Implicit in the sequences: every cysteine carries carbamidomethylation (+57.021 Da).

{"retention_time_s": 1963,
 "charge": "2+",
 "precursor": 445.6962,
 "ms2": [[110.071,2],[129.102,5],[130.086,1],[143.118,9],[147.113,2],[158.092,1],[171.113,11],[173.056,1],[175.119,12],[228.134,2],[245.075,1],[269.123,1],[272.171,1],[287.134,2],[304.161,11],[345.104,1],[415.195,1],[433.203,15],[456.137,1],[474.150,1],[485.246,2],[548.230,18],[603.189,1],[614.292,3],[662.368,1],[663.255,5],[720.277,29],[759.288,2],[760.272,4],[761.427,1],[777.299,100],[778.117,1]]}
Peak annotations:
175.12: y(1)
304.16: y(2)
433.20: y(3)
548.23: y(4)
663.26: y(5)
720.28: y(6)
777.30: y(7)
171.11: b(2)
228.13: b(3)
158.09: y(1)-NH3
287.13: y(2)-NH3
415.20: y(3)-H2O
759.29: y(7)-H2O
760.27: y(7)-NH3
143.12: a(2)
173.06: int GD
245.08: int DE
345.10: int GGDD
Ranking:
  LGGDDEER [0.99]
Modified residues: none
Elemental formula: C34H55N11O17
Error: +0.1 ppm
Matched intensity: 91%
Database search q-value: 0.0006
Residues whose order the peaks leave open: none

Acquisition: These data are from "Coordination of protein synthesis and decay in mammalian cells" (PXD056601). Species sampled: Mus musculus. The proteins had been digested by trypsin. Run on Orbitrap Exploris 480, fragmented with HCD.